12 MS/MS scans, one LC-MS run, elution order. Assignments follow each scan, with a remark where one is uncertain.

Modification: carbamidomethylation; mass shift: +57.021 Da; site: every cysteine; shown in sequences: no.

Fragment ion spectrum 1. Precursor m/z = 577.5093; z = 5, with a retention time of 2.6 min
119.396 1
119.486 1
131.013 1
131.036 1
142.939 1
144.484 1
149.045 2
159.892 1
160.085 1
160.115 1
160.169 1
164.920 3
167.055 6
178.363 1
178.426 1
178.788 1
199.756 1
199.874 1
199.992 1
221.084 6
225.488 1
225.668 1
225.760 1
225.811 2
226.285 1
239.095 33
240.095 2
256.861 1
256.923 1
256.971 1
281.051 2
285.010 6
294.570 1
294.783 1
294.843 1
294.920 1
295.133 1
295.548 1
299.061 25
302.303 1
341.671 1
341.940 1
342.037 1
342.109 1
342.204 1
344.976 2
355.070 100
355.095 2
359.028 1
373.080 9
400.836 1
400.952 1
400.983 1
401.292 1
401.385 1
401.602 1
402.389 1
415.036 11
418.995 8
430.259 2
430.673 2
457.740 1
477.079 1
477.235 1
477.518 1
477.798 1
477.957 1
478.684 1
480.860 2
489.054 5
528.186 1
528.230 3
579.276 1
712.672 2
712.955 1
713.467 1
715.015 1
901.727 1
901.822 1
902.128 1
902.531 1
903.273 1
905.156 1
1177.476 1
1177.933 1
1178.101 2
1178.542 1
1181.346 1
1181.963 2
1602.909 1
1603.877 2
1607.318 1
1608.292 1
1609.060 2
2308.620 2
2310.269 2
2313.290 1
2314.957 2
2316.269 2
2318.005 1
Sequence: unidentified

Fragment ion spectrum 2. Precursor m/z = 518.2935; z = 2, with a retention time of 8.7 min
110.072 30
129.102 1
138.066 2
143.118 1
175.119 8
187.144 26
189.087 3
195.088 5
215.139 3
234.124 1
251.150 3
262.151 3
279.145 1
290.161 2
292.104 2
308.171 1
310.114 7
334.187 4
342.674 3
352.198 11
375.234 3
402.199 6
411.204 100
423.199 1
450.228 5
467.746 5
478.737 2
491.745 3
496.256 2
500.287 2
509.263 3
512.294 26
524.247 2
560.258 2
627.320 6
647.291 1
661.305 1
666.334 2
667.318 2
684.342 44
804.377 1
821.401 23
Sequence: unassigned
Several fragments fit a peptide of similar m/z: TLHGDHLSR, 2+, precursor 518.27. Ions: y1 175.119, b2 215.139, y2 262.151, b3 352.198, y3 375.234, y4 512.294, b5 524.247, y5 627.320, b6 661.305, y6 684.342, y7 821.401

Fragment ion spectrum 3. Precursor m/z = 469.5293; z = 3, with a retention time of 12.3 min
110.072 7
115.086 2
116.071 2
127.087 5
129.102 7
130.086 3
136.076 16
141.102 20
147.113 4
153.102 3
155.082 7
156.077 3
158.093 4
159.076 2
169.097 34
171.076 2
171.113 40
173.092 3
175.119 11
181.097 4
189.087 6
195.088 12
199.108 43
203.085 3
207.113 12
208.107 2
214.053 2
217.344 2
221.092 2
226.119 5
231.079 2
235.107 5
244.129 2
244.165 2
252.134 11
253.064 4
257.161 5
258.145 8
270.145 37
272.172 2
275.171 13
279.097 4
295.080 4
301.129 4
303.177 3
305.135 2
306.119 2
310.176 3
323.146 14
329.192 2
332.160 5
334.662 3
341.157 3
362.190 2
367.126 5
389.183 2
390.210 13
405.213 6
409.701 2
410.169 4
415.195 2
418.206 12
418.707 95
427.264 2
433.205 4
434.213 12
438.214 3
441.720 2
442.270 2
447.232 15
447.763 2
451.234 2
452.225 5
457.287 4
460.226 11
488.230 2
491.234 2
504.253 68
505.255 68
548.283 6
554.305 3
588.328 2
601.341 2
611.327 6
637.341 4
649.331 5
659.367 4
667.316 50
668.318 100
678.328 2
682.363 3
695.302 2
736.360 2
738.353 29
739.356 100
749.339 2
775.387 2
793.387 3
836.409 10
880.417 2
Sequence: M[Oxidation]M[Oxidation]MTSGSTTHYK
Posterior probability: 45%
Not ruled out: MM[Oxidation]M[Oxidation]TSGSTTHYK (20%); M[Oxidation]MM[Oxidation]TSGSTTHYK (20%)
Localization is not certain.
Labelled peaks under the best match: [(110.072, "immonium H"), (129.102, "y1-H2O"), (130.086, "y1-NH3"), (136.076, "immonium Y"), (147.113, "y1"), (231.079, "b2-CH4SO"), (295.080, "b2"), (310.176, "y2"), (447.232, "y3"), (491.234, "y9^2+"), (548.283, "y4"), (649.331, "y5"), (736.360, "y6"), (775.387, "y7-H2O"), (793.387, "y7"), (880.417, "y8")]
Probable co-eluting peptide: TPAYGGSGAR, 2+, precursor 468.73. Ions: y1 175.119, b2 199.108, b3 270.145, y3 303.177, y4 390.210, b4 433.205, y6 504.253, y7 667.316, y8 738.353

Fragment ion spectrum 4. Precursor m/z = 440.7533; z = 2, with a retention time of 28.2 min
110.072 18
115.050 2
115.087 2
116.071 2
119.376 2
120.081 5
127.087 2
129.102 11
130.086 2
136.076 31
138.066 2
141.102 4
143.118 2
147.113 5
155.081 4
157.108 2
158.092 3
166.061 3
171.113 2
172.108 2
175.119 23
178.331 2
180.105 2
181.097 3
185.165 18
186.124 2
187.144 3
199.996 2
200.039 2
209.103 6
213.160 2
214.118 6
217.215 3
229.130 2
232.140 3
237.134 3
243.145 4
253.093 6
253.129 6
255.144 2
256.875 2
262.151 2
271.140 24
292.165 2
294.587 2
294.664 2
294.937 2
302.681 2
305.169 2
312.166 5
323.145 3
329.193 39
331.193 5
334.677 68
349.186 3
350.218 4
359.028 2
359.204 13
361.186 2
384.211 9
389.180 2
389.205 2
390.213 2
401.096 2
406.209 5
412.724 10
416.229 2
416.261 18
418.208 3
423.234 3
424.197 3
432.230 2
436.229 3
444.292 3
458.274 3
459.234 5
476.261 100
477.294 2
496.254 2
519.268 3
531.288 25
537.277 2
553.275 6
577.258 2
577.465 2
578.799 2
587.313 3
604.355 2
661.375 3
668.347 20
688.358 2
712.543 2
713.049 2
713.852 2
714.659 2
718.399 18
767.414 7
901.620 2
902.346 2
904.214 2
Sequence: none found
Several fragments fit a peptide of similar m/z: AHNITPTEVPSR, 3+, precursor 441.23. Ions: y1 175.119, b2 209.103, y2 262.151, b3 323.145, y3 359.204, b4 436.229, y4 458.274, b5 537.277, y5 587.313, y6 688.358

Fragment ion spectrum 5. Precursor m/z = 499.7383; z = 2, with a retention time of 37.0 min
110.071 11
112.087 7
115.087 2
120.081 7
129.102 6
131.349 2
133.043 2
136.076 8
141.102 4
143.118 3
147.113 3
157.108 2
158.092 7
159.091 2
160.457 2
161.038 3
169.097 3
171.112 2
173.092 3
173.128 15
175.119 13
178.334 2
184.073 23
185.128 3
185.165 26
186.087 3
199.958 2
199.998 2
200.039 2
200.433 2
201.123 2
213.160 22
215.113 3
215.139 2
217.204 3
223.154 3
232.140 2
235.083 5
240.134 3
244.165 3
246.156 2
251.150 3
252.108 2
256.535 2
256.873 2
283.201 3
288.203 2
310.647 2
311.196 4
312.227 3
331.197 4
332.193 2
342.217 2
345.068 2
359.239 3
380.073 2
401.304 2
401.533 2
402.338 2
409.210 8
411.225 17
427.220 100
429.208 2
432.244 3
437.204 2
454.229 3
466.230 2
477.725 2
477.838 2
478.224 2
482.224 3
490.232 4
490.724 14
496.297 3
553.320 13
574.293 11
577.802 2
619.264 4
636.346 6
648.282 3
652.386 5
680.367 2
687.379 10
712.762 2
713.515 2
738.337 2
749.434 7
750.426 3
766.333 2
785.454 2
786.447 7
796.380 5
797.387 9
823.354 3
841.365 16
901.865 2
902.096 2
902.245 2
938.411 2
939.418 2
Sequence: unknown

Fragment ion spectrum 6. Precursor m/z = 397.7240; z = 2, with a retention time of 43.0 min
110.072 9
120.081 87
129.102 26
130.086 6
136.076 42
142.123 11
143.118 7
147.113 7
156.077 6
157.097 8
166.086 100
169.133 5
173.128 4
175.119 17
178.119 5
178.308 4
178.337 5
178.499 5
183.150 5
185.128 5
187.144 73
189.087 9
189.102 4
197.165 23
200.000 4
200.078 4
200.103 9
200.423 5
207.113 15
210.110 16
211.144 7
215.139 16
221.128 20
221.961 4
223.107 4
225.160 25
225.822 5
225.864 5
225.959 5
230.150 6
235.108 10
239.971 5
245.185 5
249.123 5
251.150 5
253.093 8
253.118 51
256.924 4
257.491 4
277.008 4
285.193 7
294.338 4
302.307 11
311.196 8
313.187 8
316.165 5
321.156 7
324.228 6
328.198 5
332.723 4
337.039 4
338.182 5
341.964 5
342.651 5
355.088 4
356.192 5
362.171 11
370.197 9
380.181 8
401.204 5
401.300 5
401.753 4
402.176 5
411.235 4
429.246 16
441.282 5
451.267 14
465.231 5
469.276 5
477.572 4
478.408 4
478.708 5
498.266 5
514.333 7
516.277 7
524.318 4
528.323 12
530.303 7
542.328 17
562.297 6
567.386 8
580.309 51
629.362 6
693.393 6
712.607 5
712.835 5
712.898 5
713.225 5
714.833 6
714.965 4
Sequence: TKGAAISF
Posterior probability: 65%
Labelled peaks: [(120.081, "immonium F"), (166.086, "y1"), (200.103, "int. GAA"), (230.150, "b2"), (235.108, "y2-H2O"), (253.118, "y2"), (313.187, "int. GAAI"), (328.198, "int. KGAA"), (411.235, "b5-H2O"), (429.246, "b5"), (514.333, "a6"), (524.318, "b6-H2O"), (542.328, "b6"), (629.362, "b7"), (693.393, "y7")]

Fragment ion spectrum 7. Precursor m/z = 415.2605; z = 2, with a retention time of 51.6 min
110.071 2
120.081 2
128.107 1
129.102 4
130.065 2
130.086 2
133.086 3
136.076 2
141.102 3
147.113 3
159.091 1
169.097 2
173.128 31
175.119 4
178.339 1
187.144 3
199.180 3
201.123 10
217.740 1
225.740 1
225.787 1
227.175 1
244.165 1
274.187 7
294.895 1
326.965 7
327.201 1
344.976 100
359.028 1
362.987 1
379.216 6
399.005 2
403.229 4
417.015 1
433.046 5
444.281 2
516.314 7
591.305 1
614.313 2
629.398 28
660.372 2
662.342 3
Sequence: TVLLEVR
Posterior probability: 90%
Formula: C37H68N10O11
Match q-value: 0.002
Labelled peaks: [(173.128, "a2"), (175.119, "y1"), (201.123, "b2"), (274.187, "y2"), (403.229, "y3"), (516.314, "y4"), (629.398, "y5")]

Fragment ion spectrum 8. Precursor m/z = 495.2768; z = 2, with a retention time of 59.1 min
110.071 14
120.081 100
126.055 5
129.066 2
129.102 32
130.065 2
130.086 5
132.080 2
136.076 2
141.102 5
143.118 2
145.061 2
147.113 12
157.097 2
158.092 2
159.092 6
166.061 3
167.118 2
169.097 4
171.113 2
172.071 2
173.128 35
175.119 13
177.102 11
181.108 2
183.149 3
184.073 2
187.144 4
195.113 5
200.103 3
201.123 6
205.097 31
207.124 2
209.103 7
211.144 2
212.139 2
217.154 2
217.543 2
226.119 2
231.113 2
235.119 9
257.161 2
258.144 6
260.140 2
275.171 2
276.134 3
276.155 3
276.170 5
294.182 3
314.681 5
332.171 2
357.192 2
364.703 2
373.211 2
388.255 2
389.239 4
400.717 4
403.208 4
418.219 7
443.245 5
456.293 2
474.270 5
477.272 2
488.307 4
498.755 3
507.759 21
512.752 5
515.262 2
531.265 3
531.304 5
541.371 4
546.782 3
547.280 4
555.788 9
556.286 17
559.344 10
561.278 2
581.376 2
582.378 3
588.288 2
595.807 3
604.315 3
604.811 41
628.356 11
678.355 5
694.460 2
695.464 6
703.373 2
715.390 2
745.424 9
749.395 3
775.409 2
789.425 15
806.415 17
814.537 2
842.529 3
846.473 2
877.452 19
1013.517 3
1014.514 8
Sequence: SLGGTWLQK
Posterior probability: 55%
Labelled peaks: [(129.102, "y1-H2O"), (130.086, "y1-NH3"), (147.113, "y1"), (159.092, "immonium W"), (173.128, "a2"), (201.123, "b2"), (257.161, "y2-H2O"), (258.144, "b3"), (275.171, "y2"), (388.255, "y3"), (443.245, "y8-NH3^2+"), (789.425, "y7")]
Probable co-eluting peptide: FGAPPHAGAGFGLER, 3+, precursor 495.25. Ions: y1 175.119, b2 205.097, b3 276.134, y4 474.270, y6 678.355, y7 749.395, y8 806.415, y9 877.452, y10 1014.514

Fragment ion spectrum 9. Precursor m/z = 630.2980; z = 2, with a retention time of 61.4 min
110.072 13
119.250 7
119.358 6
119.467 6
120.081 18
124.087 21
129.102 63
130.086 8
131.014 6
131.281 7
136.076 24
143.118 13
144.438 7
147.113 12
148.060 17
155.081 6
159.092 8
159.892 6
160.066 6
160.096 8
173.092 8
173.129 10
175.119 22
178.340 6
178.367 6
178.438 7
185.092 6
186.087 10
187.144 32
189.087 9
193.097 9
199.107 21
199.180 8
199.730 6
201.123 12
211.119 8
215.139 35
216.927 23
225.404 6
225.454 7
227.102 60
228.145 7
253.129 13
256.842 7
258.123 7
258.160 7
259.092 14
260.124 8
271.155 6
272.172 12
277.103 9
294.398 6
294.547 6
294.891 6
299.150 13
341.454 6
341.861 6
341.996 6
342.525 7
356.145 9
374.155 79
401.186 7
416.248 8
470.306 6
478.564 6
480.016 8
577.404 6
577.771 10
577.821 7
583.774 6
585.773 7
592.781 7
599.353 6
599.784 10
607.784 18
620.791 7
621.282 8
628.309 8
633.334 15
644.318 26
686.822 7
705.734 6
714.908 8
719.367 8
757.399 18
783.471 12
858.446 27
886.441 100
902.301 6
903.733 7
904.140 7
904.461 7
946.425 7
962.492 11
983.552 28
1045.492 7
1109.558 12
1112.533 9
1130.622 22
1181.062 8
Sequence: ARPFGDLEPEE
Posterior probability: 90%
Formula: C55H82N14O20
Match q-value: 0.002
Labelled peaks: [(120.081, "immonium F"), (148.060, "y1"), (211.119, "b2-NH3"), (228.145, "b2"), (259.092, "y2-H2O"), (277.103, "y2"), (356.145, "y3-H2O"), (374.155, "y3"), (585.773, "y10-H2O^2+"), (644.318, "b6"), (757.399, "b7"), (858.446, "a8"), (886.441, "b8"), (1112.533, "b10")]

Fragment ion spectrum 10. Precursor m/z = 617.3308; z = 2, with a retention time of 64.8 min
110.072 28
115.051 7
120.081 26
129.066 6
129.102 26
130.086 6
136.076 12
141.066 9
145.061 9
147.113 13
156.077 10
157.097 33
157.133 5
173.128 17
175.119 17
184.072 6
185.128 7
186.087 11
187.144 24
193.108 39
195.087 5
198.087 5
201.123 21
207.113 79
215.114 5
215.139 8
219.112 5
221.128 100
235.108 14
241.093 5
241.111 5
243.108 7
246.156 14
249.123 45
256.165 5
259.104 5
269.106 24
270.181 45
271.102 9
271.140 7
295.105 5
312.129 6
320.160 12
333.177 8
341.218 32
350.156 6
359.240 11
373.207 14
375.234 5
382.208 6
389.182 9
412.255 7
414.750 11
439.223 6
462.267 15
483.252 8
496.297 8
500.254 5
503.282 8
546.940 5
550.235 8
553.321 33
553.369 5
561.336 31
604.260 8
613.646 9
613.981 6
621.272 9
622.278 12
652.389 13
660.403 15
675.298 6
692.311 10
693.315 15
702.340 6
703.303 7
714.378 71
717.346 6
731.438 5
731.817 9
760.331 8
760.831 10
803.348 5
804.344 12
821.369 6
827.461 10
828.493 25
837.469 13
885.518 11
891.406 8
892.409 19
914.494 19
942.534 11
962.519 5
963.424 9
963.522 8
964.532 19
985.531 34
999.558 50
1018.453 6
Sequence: SFGGGPAVVSSLR
Posterior probability: 99%
Formula: C54H88N16O17
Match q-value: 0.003
Labelled peaks: [(120.081, "immonium F"), (175.119, "y1"), (207.113, "a2"), (235.108, "b2"), (270.181, "int. AVV"), (373.207, "int. VVSS"), (375.234, "y3"), (414.750, "y8^2+"), (462.267, "y4"), (561.336, "y5"), (660.403, "y6"), (731.438, "y7"), (828.493, "y8"), (885.518, "y9"), (942.534, "y10"), (999.558, "y11")]

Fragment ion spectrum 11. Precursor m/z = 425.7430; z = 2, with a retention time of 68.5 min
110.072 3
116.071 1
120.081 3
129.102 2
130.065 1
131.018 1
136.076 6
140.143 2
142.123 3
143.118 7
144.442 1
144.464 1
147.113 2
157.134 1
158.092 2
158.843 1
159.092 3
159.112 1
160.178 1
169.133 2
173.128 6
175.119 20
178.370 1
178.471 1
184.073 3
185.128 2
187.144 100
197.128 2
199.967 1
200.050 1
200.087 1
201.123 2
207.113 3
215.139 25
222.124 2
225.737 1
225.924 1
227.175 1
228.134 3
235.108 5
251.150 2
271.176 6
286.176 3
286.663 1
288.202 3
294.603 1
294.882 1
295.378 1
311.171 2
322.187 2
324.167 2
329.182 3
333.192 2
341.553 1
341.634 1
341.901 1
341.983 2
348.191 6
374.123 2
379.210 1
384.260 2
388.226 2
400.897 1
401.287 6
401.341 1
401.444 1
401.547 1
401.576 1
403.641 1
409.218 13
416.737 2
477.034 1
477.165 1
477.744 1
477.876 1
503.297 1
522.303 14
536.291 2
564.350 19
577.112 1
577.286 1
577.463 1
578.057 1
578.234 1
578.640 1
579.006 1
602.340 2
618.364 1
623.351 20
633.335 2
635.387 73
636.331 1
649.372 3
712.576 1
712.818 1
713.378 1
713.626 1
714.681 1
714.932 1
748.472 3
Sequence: GGLTLSFR
Posterior probability: 80%
Labelled peaks: [(120.081, "immonium F"), (158.092, "y1-NH3"), (175.119, "y1"), (228.134, "b3"), (311.171, "b4-H2O"), (322.187, "y2"), (329.182, "b4"), (388.226, "y7-H2O^2+"), (409.218, "y3"), (416.737, "precursor-H2O^2+"), (522.303, "y4"), (623.351, "y5")]

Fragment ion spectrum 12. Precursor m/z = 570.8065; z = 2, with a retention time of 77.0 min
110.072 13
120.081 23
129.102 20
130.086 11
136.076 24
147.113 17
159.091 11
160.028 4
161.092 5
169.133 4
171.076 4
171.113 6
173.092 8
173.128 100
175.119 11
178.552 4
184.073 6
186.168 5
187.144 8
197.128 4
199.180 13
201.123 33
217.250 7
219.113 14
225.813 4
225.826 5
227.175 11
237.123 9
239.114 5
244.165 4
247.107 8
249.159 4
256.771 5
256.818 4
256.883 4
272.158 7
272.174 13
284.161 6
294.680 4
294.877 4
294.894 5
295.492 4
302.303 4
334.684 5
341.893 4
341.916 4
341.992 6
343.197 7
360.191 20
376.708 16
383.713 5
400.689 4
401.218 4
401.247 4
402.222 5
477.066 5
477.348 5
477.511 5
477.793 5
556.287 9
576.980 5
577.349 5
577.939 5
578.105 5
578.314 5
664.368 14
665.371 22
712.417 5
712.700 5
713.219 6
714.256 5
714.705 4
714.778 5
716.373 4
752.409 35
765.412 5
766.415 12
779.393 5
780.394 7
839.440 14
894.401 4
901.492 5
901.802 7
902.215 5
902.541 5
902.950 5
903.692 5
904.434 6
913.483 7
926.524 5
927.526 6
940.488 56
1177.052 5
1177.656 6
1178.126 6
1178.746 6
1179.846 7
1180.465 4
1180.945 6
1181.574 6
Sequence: no confident match

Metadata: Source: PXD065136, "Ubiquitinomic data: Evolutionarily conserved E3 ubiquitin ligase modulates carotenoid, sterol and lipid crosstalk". Source organism: Phaffia rhodozyma. Proteins were extracted from 12 h cultures in urea buffer, alkylated with iodoacetamide, digested with trypsin and desalted on C18. K-ε-GG peptides were enriched by antibody. Analysis used nanoLC C18 on a Q Exactive HF-X in positive mode, DDA top20 with HCD. Recorded for this sample: strain: CBS 6938; material: cells; time: 12 h culture; extract: K-ε-GG ubiquitin remnant peptide enrichment. Proteolysis: trypsin. Instrument: Q Exactive HF-X, HCD.